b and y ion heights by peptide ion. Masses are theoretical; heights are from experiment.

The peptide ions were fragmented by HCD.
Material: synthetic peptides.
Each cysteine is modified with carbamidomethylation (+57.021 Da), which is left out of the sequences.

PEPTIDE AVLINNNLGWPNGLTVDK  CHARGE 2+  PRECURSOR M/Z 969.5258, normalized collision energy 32
147.113	40	y1+
171.113	260	b2+
262.140	130	y2+
284.197	390	b3+
361.208	60	y3+
397.281	40	b4+
462.256	200	y4+
511.324	10	b5+
575.340	30	y5+
625.367	10	b6+
632.361	120	y6+
739.410	30	b7+
746.404	40	y7+
843.457	999	y8+
852.494	20	b8+
1029.536	130	y9+
1086.558	350	y10+
1199.642	100	y11+
1313.685	60	y12+
1427.728	50	y13+
1541.771	100	y14+
1654.855	20	y15+

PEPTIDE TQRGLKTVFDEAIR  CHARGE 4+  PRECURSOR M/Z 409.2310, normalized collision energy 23
144.605	10	y2++
175.119	310	y1+
180.124	70	y3++
230.114	20	b2+
278.664	10	b5++
288.203	799	y2+
302.158	40	y5++
342.711	30	b6++
344.538	40	b9+++
359.240	999	y3+
375.693	10	y6++
382.880	340	b10+++
386.215	20	b3+
393.235	60	b7++
425.895	40	b11+++
442.769	470	b8++
468.937	20	y12+++
488.283	380	y4+
511.623	40	y13+++
516.303	230	b9++
556.320	130	b5+
573.817	969	b10++
603.310	290	y5+
624.851	20	y11++
638.338	190	b11++
684.415	70	b6+

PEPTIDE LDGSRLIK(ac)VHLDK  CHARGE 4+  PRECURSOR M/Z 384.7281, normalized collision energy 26
147.113	120	y1+
229.118	50	b2+
256.645	90	y4++
262.140	90	y2+
306.179	30	y5++
375.224	130	y3+
391.232	60	y6++
417.591	20	y10+++
436.598	759	y11+++
447.774	30	y7++
463.933	20	b12+++
474.940	999	y12+++
512.283	210	y4+
529.273	90	b5+
581.341	190	b10++
611.351	150	y5+
625.883	70	y10++
642.357	110	b6+
654.393	90	y11++
781.457	100	y6+

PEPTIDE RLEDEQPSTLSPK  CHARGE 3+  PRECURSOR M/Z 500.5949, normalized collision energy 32
147.113	70	y1+
244.166	380	y2+
270.192	180	b2+
322.156	50	b5++
331.198	320	y3+
365.211	460	y7++
399.235	320	b3+
444.282	90	y4+
514.262	969	b4+
545.329	210	y5+
632.361	340	y6+
643.305	909	b5+
729.414	999	y7+
771.363	440	b6+

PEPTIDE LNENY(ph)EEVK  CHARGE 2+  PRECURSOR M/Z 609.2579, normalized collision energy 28
147.113	360	y1+
228.134	859	b2+
246.181	350	y2+
357.177	130	b3+
375.224	110	y3+
431.173	30	y6++
495.694	90	y7++
504.266	210	y4+
552.716	430	y8++
714.249	40	b5+
747.296	509	y5+
843.292	20	b6+
861.339	999	y6+
990.382	739	y7+
1071.403	40	b8+
1104.425	759	y8+

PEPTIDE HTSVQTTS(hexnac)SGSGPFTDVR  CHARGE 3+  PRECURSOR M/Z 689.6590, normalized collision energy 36
175.119	150	y1+
239.114	609	b2+
274.187	999	y2+
326.146	110	b3+
425.214	130	b4+
490.262	30	y4+
553.273	170	b5+
637.330	50	y5+
654.321	40	b6+
734.383	140	y6+
755.368	30	b7+
791.405	160	y7+
878.437	80	y8+
914.932	90	y16++
935.458	200	y9+
1022.490	170	y10+
1312.602	160	y11+

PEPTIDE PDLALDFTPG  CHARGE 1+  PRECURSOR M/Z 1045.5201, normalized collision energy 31
173.092	170	y2+
213.087	569	b2+
274.140	40	y3+
326.171	989	b3+
397.208	999	b4+
510.292	340	b5+
625.319	829	b6+
772.388	200	b7+
873.435	110	b8+

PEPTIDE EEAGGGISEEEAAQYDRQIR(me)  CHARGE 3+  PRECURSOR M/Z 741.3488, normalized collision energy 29
189.135	30	y1+
259.092	110	b2+
330.130	20	b3+
501.194	10	b6+
532.286	10	y8++
567.804	40	y9++
586.378	30	y4+
632.326	60	y10++
696.847	110	y11++
761.368	160	y12++
804.884	999	y13++
861.426	140	y14++
889.937	240	y15++
918.448	240	y16++
946.958	430	y17++
982.477	490	y18++

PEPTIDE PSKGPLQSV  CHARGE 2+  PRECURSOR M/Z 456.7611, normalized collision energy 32
118.086	390	y1+
185.092	150	b2+
205.118	999	y2+
234.134	20	b5++
290.676	150	b6++
313.187	270	b3+
333.177	100	y3+
354.706	110	b7++
370.208	140	b4+
398.222	130	b8++
467.261	30	b5+
543.314	50	y5+
580.345	240	b6+
600.335	110	y6+
708.404	350	b7+
728.430	220	y7+
795.436	90	b8+
815.462	559	y8+

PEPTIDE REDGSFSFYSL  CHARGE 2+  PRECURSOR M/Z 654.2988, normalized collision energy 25
132.102	100	y1+
219.134	739	y2+
382.197	140	y3+
401.178	50	b3+
463.704	50	b8++
545.231	130	b5+
588.751	260	b10++
692.300	90	b6+
779.332	240	b7+
926.400	999	b8+
1089.464	839	b9+
1176.496	90	b10+